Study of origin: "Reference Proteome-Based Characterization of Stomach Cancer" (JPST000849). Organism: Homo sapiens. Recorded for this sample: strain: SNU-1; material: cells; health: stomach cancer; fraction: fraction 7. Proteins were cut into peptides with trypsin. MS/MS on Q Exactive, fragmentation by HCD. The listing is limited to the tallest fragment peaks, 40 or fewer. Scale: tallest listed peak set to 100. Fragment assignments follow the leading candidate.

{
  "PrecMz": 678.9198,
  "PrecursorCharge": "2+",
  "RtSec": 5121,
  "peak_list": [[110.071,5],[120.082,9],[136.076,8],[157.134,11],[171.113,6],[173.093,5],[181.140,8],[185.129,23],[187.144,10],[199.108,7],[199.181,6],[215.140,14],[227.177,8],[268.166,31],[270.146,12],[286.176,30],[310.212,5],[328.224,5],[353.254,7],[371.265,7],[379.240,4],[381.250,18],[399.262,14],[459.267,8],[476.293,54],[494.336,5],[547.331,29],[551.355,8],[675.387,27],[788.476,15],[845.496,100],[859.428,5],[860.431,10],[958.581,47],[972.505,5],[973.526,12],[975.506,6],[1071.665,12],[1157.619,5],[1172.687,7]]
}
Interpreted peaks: 181.140: y1, 379.240: y3, 476.293: y4, 547.331: y5, 675.387: y6, 788.476: y7, 845.496: y8, 958.581: y9, 1071.665: y10, 185.129: b2, 286.176: b3, 399.262: b4, 459.267: y4-NH3, 268.166: b3-H2O, 381.250: b4-H2O, 494.336: b5-H2O, 551.355: b6-H2O, 157.134: a2, 371.265: a4, 171.113: int LG, 173.093: int AT, 187.144: int TL-CO, 199.108: int PT, 199.181: int LL-CO, 215.140: int TL, 227.177: int LL, 310.212: int TLL-H2O, 328.224: int TLL
Sequence: LATLLGLQAPPTR(+6.02) - almost certain
Monoisotopic mass: 1355.8232 Da
Backbone bonds with an ion: 10 of 12
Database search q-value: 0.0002
Taxon: Homo sapiens
Measured neutral mass: 1355.825 Da